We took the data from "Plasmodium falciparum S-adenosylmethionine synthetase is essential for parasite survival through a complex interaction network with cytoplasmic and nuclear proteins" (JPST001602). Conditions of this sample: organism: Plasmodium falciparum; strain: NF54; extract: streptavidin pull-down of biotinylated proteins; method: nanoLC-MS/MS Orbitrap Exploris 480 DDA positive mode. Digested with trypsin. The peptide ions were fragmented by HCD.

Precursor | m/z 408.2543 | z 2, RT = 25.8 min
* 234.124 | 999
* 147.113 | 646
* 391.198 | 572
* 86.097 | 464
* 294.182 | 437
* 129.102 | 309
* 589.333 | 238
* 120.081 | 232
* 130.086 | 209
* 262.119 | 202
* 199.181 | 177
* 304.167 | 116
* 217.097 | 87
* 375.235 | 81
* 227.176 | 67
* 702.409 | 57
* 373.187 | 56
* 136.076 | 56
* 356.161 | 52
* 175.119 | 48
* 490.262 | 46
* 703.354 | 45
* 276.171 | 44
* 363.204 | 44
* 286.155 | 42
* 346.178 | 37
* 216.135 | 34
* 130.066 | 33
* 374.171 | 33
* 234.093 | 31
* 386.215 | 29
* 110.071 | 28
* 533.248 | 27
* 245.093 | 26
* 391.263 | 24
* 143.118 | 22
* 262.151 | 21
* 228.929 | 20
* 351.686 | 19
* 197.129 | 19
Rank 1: IIVDLSR 0.99
PTMs: none; Molecular formula: C36H66N10O11; Calculated mass: 814.4913 Da; Backbone bonds with an ion: 6 of 6; Order not fixed by the main ion series: none
Peak assignments:
175.119  y(1)
262.151  y(2)
375.235  y(3)
490.262  y(4)
589.333  y(5)
702.409  y(6)
227.176  b(2)
199.181  a(2)
86.097  Imm-L/I